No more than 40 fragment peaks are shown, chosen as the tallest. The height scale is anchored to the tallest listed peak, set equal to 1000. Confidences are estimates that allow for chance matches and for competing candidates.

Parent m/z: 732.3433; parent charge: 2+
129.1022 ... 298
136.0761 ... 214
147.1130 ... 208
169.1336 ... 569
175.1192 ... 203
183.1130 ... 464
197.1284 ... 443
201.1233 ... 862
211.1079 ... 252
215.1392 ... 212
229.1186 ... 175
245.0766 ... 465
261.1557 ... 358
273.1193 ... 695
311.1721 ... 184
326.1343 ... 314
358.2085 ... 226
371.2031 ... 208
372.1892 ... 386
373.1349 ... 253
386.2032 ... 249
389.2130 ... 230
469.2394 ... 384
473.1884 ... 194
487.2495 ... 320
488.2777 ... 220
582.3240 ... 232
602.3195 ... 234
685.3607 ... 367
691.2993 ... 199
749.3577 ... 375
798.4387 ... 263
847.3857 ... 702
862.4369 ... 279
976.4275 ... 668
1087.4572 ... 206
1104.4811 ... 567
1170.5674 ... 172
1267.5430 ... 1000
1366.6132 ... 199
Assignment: PVYQEGVC(+57.02)C(+57.02)PVR - firm, 99%
Formula: C62H98N18O19S2
Explained intensity: 35%
Protein match: VWFC domain-containing protein (g.37336, A0A1B6EM93)
Location: 192-203
Observed mass: 1462.672 Da
Peak assignments: 175.1192 y1, 691.2993 y5, 847.3857 y7, 976.4275 y8, 1104.4811 y9, 1267.5430 y10, 1366.6132 y11, 197.1284 b2, 1087.4572 y9-NH3, 169.1336 a2, 136.0761 Imm-Y

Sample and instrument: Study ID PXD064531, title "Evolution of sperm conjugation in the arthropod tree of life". Sample details: organism: Cuerna striata; material: spermatostyles (pooled from several males); extract: SDS-PAGE gel slice, in-gel tryptic digest; fraction: gel slice 2. The proteins were cleaved with trypsin. Data were collected on Orbitrap Fusion Lumos.